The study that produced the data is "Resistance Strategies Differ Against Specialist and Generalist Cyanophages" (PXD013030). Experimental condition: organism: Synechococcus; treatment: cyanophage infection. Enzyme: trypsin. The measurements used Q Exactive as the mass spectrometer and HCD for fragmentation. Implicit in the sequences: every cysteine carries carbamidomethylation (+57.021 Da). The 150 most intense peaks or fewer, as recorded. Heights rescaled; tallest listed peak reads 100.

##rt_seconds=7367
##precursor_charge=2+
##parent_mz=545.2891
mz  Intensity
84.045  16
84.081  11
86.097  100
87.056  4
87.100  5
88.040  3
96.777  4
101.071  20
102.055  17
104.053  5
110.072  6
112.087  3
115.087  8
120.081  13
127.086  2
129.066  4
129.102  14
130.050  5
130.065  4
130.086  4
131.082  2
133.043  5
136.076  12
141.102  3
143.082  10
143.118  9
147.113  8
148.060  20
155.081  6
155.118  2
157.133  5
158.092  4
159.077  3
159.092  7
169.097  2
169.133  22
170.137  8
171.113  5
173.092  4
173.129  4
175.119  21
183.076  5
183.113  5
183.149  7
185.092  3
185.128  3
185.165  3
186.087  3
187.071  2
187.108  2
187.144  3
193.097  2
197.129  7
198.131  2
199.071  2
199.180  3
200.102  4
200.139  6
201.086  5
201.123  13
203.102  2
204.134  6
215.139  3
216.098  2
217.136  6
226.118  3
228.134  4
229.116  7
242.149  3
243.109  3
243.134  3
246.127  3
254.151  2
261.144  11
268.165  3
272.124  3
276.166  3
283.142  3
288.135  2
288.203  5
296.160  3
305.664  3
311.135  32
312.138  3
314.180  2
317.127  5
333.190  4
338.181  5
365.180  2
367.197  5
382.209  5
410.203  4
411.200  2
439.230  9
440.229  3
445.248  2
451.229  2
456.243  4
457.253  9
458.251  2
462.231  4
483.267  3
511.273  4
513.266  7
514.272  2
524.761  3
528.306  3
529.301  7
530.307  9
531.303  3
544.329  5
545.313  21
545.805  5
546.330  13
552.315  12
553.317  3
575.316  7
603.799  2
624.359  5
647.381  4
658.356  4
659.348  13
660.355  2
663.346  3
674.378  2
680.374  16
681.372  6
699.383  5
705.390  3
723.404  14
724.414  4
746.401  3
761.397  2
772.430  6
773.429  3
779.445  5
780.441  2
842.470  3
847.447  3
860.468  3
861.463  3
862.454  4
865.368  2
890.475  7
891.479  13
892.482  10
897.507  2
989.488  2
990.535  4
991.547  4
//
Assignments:
m/z 175.12: y1 +R
m/z 338.18: y2 +Y
m/z 439.23: y3 +T
m/z 552.32: y4 +L
m/z 680.37: y5 +Q
m/z 779.45: y6 +V
m/z 183.08: b2 +[-17.0265]-QA
m/z 311.14: b3 +Q
m/z 410.20: b4 +V
m/z 158.09: y1-NH3
m/z 663.35: y5-NH3
m/z 890.48: y7-NH3
m/z 445.25: y7-H2O^2
m/z 84.05: a1
m/z 155.08: a2
m/z 283.14: a3
m/z 382.21: a4
m/z 86.10: Imm-L/I
m/z 101.07: Imm-Q
m/z 112.09: Imm-R-NH3
m/z 136.08: Imm-Y
m/z 87.10: Imm-L/I M+1
m/z 312.14: b3 M+1
m/z 440.23: y3 M+1
m/z 553.32: y4 M+1
m/z 681.37: y5 M+1
Peptide matches:
1) [-17.0265]-QAQVQLTYR	very high
Theoretical neutral mass: 1088.5615 Da
Explained intensity: 32%
Backbone bonds with an ion: 7 of 8
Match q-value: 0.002
Precursor neutral mass: 1088.564 Da